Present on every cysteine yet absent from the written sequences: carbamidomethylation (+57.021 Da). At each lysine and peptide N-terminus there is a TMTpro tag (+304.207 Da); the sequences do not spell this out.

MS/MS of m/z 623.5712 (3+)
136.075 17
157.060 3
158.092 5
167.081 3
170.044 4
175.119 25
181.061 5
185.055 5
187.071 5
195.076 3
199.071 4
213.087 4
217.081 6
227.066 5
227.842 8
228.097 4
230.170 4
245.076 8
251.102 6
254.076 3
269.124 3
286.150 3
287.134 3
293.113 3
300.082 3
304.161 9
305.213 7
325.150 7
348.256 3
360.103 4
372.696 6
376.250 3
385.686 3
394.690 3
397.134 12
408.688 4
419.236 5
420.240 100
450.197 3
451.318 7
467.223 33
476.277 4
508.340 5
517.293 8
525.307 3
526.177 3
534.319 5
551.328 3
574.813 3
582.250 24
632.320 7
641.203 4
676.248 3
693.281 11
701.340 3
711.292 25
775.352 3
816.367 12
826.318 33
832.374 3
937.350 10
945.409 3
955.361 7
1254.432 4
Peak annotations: 175.12 -> y1; 304.16 -> y2; 467.22 -> y3; 582.25 -> y4; 711.29 -> y5; 826.32 -> y6; 955.36 -> y7; 420.24 -> b1; 517.29 -> b2; 632.32 -> b3; 158.09 -> y1-NH3; 286.15 -> y2-H2O; 287.13 -> y2-NH3; 450.20 -> y3-NH3; 693.28 -> y5-H2O; 937.35 -> y7-H2O; 1254.43 -> y10-H3PO4; 676.25 -> y11-H3PO4(2+); 701.34 -> b4-H3PO4; 816.37 -> b5-H3PO4; 945.41 -> b6-H3PO4; 213.09 -> internal-PD; 217.08 -> internal-DE-CO; 227.07 -> internal-DE-H2O; 245.08 -> internal-DE; 293.11 -> internal-YE; 360.10 -> internal-DED; 136.08 -> imm. Y; 305.21 -> cleaved tag
Candidates, best first:
- DPDS[Phospho]DEDEDYER - near certain, 99%
Molecular formula: C66[13C]7H107N16[15N]2O37P; Calculated monoisotopic mass: 1867.6958 Da; Mass error: -2.1 ppm; Explained intensity: 72%; Protein: Splicing factor 45 (RBM17, Q96I25); Organism: Homo sapiens

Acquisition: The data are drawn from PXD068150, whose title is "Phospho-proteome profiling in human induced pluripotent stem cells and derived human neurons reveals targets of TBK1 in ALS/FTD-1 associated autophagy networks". In terms of species, the sample is from Homo sapiens. Enzymatic digestion was performed using trypsin. The method of fragmentation was HCD.